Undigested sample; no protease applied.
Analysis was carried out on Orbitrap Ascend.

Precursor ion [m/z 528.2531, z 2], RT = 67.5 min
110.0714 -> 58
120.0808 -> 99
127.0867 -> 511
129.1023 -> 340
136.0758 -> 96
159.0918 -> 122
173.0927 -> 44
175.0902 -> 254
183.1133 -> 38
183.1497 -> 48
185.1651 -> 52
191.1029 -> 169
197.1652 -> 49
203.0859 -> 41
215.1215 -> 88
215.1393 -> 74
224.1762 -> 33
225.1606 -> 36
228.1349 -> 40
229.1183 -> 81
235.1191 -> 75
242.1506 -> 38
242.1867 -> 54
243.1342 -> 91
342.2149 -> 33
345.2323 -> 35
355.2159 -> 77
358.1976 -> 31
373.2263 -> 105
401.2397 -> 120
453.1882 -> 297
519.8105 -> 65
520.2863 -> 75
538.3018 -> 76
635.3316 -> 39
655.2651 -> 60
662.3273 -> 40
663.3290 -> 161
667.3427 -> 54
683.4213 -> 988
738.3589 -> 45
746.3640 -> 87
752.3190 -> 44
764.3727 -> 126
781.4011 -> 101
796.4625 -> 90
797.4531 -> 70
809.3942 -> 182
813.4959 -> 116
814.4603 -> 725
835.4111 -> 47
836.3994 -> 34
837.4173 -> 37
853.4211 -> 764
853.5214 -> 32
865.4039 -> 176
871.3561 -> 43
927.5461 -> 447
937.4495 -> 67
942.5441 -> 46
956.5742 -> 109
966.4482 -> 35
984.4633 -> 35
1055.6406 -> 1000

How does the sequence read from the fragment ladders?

The precursor appears at m/z 528.2531 with charge 2+; its neutral mass is 1054.492 Da.

y ladder (C-terminus first), start = water + proton (19.018):
y2 191.1029: +172.0851 = a gap (could be A + T, in either order)
y4 401.2397: +210.1368 = a gap (could be L/I + P, in either order)
y5 538.3018: +137.0621 = H
y6 667.3427: +129.0409 = E
y7 853.4211: +186.0784 = W
y8 984.4633: +131.0422 = M
End of the y ladder to MH+: 71.04 = A

b ions read from the N-terminal end; the starting point is a proton (1.007):
b2 203.0859: +202.0786 = a gap (could be A + M, or C + V, or D + S, or T + T, in either order)
b 655.2651: +452.1792 = an unassigned stretch
b 752.3190: +97.0539 = P
b 865.4039: +113.0849 = L/I
b 966.4482: +101.0443 = T
Step from the last b ion to MH+ less water: 71.04 = A

AMWEHPITA is the matched peptide, and its calculated mass is 1054.491 Da. Telling L from I takes more than these masses.

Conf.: secure, 99%
Peak assignments:
imm. H 110.0714
imm. W 159.0918
y2-H2O 173.0927
a2 175.0902
y2 191.1029
b2 203.0859
y4 401.2397
WEH internal 453.1882
y5-H2O 520.2863
y5 538.3018
b5 655.2651
y6 667.3427
b6 752.3190
y7-H2O 835.4111
y7 853.4211
b7 865.4039
b8 966.4482
y8 984.4633